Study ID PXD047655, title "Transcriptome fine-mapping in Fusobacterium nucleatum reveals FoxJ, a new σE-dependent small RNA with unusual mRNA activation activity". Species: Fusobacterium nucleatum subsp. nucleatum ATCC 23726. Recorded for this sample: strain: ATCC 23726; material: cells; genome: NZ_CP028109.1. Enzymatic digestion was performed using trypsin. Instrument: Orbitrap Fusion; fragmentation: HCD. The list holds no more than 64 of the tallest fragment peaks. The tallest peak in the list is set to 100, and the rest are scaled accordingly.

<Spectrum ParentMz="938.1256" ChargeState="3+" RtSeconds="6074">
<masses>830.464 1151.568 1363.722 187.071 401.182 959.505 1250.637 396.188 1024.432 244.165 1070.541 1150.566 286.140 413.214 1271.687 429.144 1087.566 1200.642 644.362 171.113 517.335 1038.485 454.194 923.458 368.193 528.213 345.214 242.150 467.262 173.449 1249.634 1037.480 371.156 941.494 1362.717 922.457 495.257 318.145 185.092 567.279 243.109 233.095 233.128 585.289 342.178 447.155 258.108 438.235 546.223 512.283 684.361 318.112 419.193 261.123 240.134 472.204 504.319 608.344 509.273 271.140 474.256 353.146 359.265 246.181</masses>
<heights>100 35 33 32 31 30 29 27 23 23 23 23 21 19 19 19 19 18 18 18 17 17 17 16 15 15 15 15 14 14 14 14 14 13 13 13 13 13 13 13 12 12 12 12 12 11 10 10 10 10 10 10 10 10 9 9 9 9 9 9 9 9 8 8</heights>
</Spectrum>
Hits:
#1 EMGEVYSDLPYGTVALQEPSEGTIVK [90%]
PTMs: none
Molecular formula: C124H194N28O44S
Calculated mass: 2811.3524 Da
Matched intensity: 40%
Precursor neutral mass: 2811.355 Da
Order taken from the database: E1-G3, Y6-L9, P10-V14, P19-E21, G22-T23, V25-K26
Ion assignments: y8 830.464; y9 959.505; b9 1024.432; y10-NH3 1070.541; int(GEV) 286.140; y12 1271.687; b4-H2O 429.144; y10 1087.566; y11 1200.642; y5 517.335; b5-H2O 528.213; int(PSEG) 371.156; y9-H2O 941.494; int(PYG) 318.145; a2 233.095; int(PSEGTI) 585.289; b4 447.155; b5 546.223; b3 318.112; int(PYGT) 419.193; int(PSEGT) 472.204; y3 359.265; y2 246.181
Probable second peptide in the scan: VAAGNVLVLDYDGIETPK, 2+, precursor 937.50. Ions: b2 171.113; b3 242.150; y2 244.165; y3 345.214; b5 413.214; y4 474.256; b6 512.283; y6 644.362; y8 922.457; y9 1037.480; y10 1150.566; y11 1249.634; y12 1362.717